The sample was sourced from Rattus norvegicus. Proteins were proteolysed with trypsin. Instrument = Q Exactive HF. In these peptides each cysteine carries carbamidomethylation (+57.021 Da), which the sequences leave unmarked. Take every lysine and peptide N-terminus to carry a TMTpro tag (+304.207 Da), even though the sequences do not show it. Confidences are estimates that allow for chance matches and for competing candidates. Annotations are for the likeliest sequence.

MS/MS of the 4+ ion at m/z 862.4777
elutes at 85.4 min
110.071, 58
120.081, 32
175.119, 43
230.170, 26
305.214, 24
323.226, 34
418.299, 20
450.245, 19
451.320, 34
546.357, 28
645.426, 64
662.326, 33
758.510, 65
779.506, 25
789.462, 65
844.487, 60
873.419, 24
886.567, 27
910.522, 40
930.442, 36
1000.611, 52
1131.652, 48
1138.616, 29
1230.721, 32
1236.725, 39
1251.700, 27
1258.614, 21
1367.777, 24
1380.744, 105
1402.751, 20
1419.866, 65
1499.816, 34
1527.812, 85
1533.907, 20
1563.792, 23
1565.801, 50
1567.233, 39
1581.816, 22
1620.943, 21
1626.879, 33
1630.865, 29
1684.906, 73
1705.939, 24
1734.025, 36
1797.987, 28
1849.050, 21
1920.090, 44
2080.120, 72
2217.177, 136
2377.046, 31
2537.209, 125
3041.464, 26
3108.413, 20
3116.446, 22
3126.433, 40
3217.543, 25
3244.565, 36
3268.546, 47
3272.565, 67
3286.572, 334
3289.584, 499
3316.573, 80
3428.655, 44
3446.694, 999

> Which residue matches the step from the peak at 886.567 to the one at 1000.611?
With a residue mass of 114.043, asparagine (N) matches the gap of 114.044.

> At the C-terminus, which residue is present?
The residue is arginine (R).

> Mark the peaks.
110.071 is Imm-H, 175.119 is y(1), 305.214 is intact tag, 418.299 is b(1), 546.357 is b(2), 645.426 is b(3), 758.510 is b(4), 789.462 is y(6), 886.567 is b(5), 1000.611 is b(6), 1131.652 is b(7), 1230.721 is b(8), 1367.777 is b(9), 1419.866 is y(9), 1499.816 is a(10), 1527.812 is b(10), 1533.907 is y(10), 1581.816 is b(11)-NH3, 1620.943 is y(11), 1734.025 is y(12), 1849.050 is y(13), 1920.090 is y(14), 2080.120 is y(15), 2217.177 is y(16)

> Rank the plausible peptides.
1. IQVLQNMVHCADLSNPTKPLQLYR	firm, 99%